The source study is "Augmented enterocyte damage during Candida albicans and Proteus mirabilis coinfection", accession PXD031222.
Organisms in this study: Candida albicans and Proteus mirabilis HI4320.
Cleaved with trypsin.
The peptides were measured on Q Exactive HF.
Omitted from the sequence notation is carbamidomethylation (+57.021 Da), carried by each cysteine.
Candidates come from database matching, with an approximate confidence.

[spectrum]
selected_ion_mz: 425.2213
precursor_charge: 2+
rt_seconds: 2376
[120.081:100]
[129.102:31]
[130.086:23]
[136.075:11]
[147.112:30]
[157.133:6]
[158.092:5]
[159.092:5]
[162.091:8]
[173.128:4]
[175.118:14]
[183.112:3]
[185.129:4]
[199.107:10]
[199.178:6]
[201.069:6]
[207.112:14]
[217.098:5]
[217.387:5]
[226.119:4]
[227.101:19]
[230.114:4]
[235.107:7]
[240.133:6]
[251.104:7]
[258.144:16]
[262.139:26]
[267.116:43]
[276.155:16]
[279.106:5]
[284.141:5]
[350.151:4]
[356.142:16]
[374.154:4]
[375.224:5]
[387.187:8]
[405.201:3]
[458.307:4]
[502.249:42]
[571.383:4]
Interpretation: FSIPEEK [confident]
Molecular formula: C39H60N8O13
Calculated mass: 848.4280 Da
Error: +0.1 ppm
Intensity explained: 63%
Backbone bonds with an ion: 5 of 6
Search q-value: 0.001
Species: Proteus mirabilis
Residues whose order the peaks leave open: F1-S2
Ions assigned:
ion	m/z
imm F	120.081
y4	502.249
y1-H2O	129.102
y1	147.112
y1-NH3	130.086
int. PE	227.101
y2-H2O	258.144
y2	276.155
int. PEE	356.142
a2	207.112
int. PE-CO	199.107
y3-H2O	387.187
b2	235.107
b2-H2O	217.098
y3	405.201